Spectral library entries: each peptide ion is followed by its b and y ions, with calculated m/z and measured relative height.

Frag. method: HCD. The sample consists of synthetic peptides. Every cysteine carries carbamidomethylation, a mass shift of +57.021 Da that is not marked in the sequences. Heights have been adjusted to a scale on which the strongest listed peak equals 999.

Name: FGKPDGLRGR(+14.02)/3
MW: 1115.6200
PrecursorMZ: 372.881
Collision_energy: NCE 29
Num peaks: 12
189.135 110 y1
205.097 10 b2
246.156 20 y2
286.685 569 y5 2+
344.198 30 y6 2+
392.725 999 y7 2+
430.245 20 b4
456.772 290 y8 2+
485.283 689 y9 2+
545.272 10 b5
572.363 20 y5
784.442 20 y7

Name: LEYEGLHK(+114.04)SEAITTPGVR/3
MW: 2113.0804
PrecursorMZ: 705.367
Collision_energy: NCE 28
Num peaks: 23
175.119 40 y1
243.134 280 b2
406.197 40 b3
428.262 200 y4
529.309 110 y5
630.357 440 y6
636.849 20 y11 2+
650.812 30 b10 2+
686.331 80 b11 2+
705.378 999 y12 2+
742.873 50 b12 2+
743.441 130 y7
761.920 30 y13 2+
790.431 200 y14 2+
814.478 170 y8
842.404 60 b7
854.952 170 y15 2+
936.484 679 y16 2+
943.521 50 y9
1001.005 160 y17 2+
1030.553 90 y10
1272.691 30 y11
1371.654 20 b11

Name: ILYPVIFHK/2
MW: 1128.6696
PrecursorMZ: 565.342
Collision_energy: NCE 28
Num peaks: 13
147.113 30 y1
227.175 699 b2
284.172 90 y2
370.726 300 y6 2+
390.239 70 b3
431.240 110 y3
452.258 460 y7 2+
508.800 20 y8 2+
544.324 80 y4
643.393 90 y5
740.445 999 y6
903.509 549 y7
1016.593 100 y8

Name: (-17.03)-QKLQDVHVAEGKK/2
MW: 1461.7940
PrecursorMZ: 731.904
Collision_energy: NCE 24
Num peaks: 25
147.113 270 y1
240.134 120 b2
275.208 70 y2
332.229 549 y3
353.218 280 b3
461.272 160 y4
481.277 190 b4
532.309 470 y5
555.799 190 y10 2+
596.304 480 b5
612.341 440 y11 2+
631.377 300 y6
658.852 999 b12 2+
695.372 360 b6
768.436 809 y7
832.431 360 b7
867.505 509 y8
931.500 380 b8
982.532 400 y9
1002.537 130 b9
1110.590 170 y10
1131.579 380 b10
1188.601 130 b11
1223.674 110 y11
1316.696 240 b12

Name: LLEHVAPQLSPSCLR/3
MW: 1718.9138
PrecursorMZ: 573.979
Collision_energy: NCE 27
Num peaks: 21
175.119 50 y1
227.175 20 b2
316.663 360 y5 2+
360.179 120 y6 2+
380.721 40 b7 2+
444.751 220 b8 2+
448.234 20 y3
493.277 30 b4
501.293 100 b9 2+
529.277 40 y9 2+
535.266 110 y4
544.809 90 b10 2+
592.345 80 b5
632.318 999 y5
663.382 280 b6
719.350 350 y6
760.435 30 b7
832.435 150 y7
888.494 310 b8
1001.578 60 b9
1088.610 30 b10

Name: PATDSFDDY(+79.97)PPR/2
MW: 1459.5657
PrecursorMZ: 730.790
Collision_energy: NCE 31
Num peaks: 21
169.097 869 b2
175.119 140 y1
270.145 370 b3
272.172 80 y2
369.224 559 y3
385.172 450 b4
472.204 140 b5
495.192 30 y7 2+
596.221 20 y9 2+
612.254 929 y4
646.745 30 y10 2+
727.281 589 y5
734.299 110 b7
842.308 919 y6
849.326 100 b8
989.376 639 y7
1076.408 999 y8
1092.356 30 b9
1191.435 589 y9
1292.483 869 y10
1363.520 440 y11

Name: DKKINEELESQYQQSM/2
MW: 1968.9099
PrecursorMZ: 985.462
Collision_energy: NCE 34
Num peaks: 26
150.058 999 y1
237.090 927 y2
244.129 362 b2
365.149 739 y3
372.224 420 b3
485.308 695 b4
485.764 29 b8 2+
493.208 174 y4
550.285 130 b9 2+
593.801 159 b10 2+
599.351 275 b5
656.271 116 y5
657.830 348 b11 2+
728.394 405 b6
739.362 232 b12 2+
784.329 29 y6
803.391 275 b13 2+
857.436 507 b7
867.421 159 b14 2+
871.361 43 y7
910.937 43 b15 2+
970.520 536 b8
1099.563 521 b9
1186.595 275 b10
1314.654 348 b11
1477.717 101 b12

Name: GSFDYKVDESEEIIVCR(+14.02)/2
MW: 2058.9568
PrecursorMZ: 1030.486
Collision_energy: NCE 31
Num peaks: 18
189.135 80 y1
407.156 430 b4
448.234 110 y3
561.318 220 y4
570.219 330 b5
674.402 100 y5
745.880 410 y12 2+
797.383 460 b7
803.444 100 y6
827.411 240 y13 2+
884.925 100 y14 2+
912.410 120 b8
1019.519 460 y8
1041.452 70 b9
1148.562 390 y9
1263.589 999 y10
1362.657 879 y11
1490.752 240 y12

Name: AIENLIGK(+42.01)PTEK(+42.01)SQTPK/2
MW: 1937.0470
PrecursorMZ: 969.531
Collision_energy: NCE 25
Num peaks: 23
185.128 40 b2
244.166 110 y2
314.171 20 b3
345.213 50 y3
428.214 120 b4
473.272 10 y4
541.298 420 b5
560.304 80 y5
654.382 160 b6
699.385 30 y12 2+
711.404 40 b7
730.409 40 y6
755.927 20 y13 2+
812.949 20 y14 2+
859.452 20 y7
877.470 20 y15 2+
881.509 200 b8
960.500 50 y8
1057.552 999 y9
1227.658 120 y10
1284.679 699 y11
1397.763 220 y12
1510.848 20 y13

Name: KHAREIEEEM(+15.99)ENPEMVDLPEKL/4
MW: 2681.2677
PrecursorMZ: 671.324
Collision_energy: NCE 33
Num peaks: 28
132.102 179 y1
243.650 63 y4 2+
260.197 473 y2
266.161 84 b2
389.239 74 y3
423.868 42 b10 3+
432.738 42 b7 2+
486.292 999 y4
497.259 179 b8 2+
504.896 42 b12 3+
561.781 610 b9 2+
585.807 116 y10 2+
599.376 305 y5
622.342 32 b5
635.298 231 b10 2+
699.820 189 b11 2+
707.350 42 y12 2+
714.403 315 y6
756.841 557 b12 2+
805.367 53 b13 2+
813.472 252 y7
864.469 95 b7
869.889 147 b14 2+
935.409 63 b15 2+
944.512 210 y8
993.511 95 b8
1073.555 63 y9
1122.554 147 b9

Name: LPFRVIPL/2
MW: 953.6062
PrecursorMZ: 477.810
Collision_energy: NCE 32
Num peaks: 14
211.144 30 b2
229.155 999 y2
257.660 10 b4 2+
307.195 110 b5 2+
342.239 20 y3
363.737 30 b6 2+
412.263 10 b7 2+
421.268 130 y7 2+
514.314 90 b4
597.408 20 y5
613.382 539 b5
726.466 500 b6
744.477 170 y6
841.529 260 y7